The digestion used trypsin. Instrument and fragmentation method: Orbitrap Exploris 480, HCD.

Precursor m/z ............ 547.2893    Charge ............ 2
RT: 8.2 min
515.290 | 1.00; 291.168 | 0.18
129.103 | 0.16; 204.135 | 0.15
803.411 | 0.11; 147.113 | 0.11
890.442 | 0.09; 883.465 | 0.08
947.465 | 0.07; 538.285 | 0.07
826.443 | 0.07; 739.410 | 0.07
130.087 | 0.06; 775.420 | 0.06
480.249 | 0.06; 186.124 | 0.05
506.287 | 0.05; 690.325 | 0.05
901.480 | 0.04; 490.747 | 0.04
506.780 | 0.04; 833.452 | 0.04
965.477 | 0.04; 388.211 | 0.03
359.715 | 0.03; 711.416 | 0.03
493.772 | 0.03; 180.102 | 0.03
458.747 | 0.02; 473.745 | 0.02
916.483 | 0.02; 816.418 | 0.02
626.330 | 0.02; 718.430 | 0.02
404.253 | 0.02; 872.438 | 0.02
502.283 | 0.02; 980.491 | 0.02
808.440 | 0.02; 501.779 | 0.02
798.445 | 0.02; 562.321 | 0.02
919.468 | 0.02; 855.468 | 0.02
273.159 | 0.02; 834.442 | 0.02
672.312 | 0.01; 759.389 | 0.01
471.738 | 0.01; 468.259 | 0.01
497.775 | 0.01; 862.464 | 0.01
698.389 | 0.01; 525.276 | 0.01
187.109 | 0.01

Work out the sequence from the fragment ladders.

The precursor has m/z 547.2893 and charge 2+, which gives a neutral mass of 1092.564 Da.

The y-ion series, read from the C-terminus, with a start of 19.018 (water plus a proton):
y1 147.113: +128.095 = K
y2 204.135: +57.022 = G
y3 291.168: +87.033 = S
y4 404.253: +113.085 = L/I
y6 562.321: +158.068 = a gap consistent with A + S, or G + T
y7 718.430: +156.109 = R
y8 833.452: +115.022 = D
y9 980.491: +147.039 = M(+15.99)
From: last y ion; to: whole peptide (MH+); difference: 113.08 = L/I

b series, N-terminal end first, starting from the mass of a proton (1.007):
b? 690.325: +689.318 = an unresolved gap
b? 803.411: +113.086 = L/I
b? 890.442: +87.031 = S
b? 947.465: +57.023 = G
Spacing between the final b ion and MH+ minus water: 128.10 = K

These steps get as far as LM[+15.9949]DR[158.068 Da]LSGK, leaving the gaps open. Leu and Ile weigh the same, so both are written L.

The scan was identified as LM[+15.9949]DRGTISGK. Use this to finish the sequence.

158.068: GT, 158.069 by calculation
The peptide's calculated mass is 1092.560 Da.

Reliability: firm
Peak identities:
147.113 → y1
204.135 → y2
291.168 → y3
404.253 → y4
562.321 → y6
718.430 → y7
359.715 → y7^2+
833.452 → y8
980.491 → y9
490.747 → y9^2+
690.325 → b6
803.411 → b7
890.442 → b8
947.465 → b9
129.103 → y1-18
130.087 → y1-17
186.124 → y2-18
187.109 → y2-17
273.159 → y3-18
816.418 → y8-17
916.483 → y9-64
458.747 → y9-64^2+
468.259 → b4-64
626.330 → b6-64
672.312 → b6-18
739.410 → b7-64
826.443 → b8-64
872.438 → b8-18
883.465 → b9-64
775.420 → a7
919.468 → a9
515.290 → parent-64^2+
538.285 → parent-18^2+